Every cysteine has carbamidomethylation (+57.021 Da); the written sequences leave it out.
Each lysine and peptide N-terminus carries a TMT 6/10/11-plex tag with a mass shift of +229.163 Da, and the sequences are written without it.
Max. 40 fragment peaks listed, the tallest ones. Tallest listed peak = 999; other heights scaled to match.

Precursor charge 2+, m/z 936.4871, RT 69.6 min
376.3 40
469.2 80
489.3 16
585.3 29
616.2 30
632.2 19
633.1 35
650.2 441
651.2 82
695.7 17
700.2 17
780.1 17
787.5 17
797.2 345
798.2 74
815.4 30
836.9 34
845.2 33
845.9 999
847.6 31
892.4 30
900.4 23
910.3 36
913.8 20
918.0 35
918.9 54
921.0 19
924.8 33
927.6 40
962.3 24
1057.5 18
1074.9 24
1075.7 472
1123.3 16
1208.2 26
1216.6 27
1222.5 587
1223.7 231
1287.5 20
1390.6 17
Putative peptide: ELIDDFIFPASNVY (confident, 99%)
Elemental formula: C86[13C]4H131N16[15N]O26
Matched intensity: 49%
Backbone bonds with an ion: 6 of 13
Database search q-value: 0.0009
Precursor neutral mass: 1870.960 Da
Termini: one end was not made by the enzyme
What each peak is: y6 at 650.2, y7 at 797.2, y8 at 910.3, b3 at 585.3, b5 at 815.4, b6 at 962.3, b8 at 1222.5, b10 at 1390.6, y6-H2O at 632.2, y6-NH3 at 633.1, y8-H2O at 892.4, precursor-H2O++ at 927.6, y6 M+1 at 651.2, y7 M+1 at 798.2, b8 M+1 at 1223.7

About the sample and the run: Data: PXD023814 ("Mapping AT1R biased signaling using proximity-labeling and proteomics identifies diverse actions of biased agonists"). The sample is from Homo sapiens. Recorded for this sample: material: cells (streptavidin-enriched proximity-labeled proteins); genotype: doxycycline-inducible AT1R-APEX overexpression; extract: biotin-streptavidin enrichment; method: TMT multiplexed labeling, Orbitrap. Digested with trypsin. Fragmentation used: CID. Expect fragment mass errors of up to 0.5 m/z.